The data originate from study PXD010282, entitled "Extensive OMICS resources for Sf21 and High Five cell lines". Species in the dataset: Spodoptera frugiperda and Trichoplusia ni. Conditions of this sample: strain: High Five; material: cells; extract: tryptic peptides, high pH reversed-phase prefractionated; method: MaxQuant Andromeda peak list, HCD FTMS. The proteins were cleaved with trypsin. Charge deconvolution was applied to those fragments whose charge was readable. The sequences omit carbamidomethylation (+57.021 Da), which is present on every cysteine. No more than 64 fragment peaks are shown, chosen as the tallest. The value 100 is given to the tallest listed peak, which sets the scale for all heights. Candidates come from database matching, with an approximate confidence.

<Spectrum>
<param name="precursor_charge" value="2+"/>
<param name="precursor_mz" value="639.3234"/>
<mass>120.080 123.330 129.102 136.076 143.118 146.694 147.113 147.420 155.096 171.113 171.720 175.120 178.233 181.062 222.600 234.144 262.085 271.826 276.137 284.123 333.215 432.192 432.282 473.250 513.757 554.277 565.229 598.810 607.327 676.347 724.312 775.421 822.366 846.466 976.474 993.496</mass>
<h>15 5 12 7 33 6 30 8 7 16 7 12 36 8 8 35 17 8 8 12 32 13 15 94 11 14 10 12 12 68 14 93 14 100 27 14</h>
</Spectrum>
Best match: GLNM[Oxidation]AVEDVVSK - very strong
Elemental formula: C53H92N14O20S | Calculated mass: 1276.6333 Da | Precursor mass error: -0.8 ppm | Share of listed intensity explained: 64% | Bonds covered: 9 of 11 | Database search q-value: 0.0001 | From protein: Solute carrier family 25 member 46-like (LOC113503371, A0A7E5WK57) | Neutral mass: 1276.632 Da | Residues the ladder does not order: G1-L2, E7-D8
Peaks accounted for: 129.102: y1-H2O, 143.118: a2, 147.113: y1, 171.113: b2, 234.144: y2, 262.085: NM[Oxidation] internal, 333.215: y3, 432.192: b4, 432.282: y4, 554.277: y10(2+), 607.327: precursor-CH4SO(2+), 676.347: y6, 775.421: y7, 846.466: y8, 976.474: y9-NH3, 993.496: y9